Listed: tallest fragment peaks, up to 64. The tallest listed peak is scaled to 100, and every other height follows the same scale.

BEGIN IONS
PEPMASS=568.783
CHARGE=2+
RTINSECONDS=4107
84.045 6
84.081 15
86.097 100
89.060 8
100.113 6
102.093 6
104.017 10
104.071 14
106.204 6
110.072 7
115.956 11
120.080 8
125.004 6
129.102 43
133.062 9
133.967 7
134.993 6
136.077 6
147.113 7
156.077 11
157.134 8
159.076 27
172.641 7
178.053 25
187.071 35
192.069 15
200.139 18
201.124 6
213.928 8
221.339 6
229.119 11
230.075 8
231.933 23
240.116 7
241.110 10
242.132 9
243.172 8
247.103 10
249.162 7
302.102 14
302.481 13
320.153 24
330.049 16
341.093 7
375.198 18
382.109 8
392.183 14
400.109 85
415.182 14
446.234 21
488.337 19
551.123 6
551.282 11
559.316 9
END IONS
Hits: {"DAIDYIAKNN": "99%"}
Formula: C49H77N13O18 | Theoretical neutral mass: 1135.5510 Da | From protein: Acyl carrier protein (acpP, A0A2Z6B0G4) | Protein positions: 67-76 | Termini: one end was not made by the enzyme | Stretches of unproven order: D1-A2, I3-D4
Labelled peaks:
m/z 84.081: imm. K-NH3
m/z 86.097: imm. L/I
m/z 133.062: y1
m/z 136.077: imm. Y
m/z 159.076: a2
m/z 187.071: b2
m/z 230.075: y2-NH3
m/z 247.103: y2
m/z 375.198: y3
m/z 392.183: int(IDY)
m/z 415.182: b4
m/z 446.234: y4
m/z 559.316: y5

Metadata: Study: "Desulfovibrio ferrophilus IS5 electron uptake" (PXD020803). The sample material stems from Desulfovibrio ferrophilus. Sample details: strain: IS5; material: whole cells. Proteins were proteolysed with trypsin. Instrument: Q Exactive HF.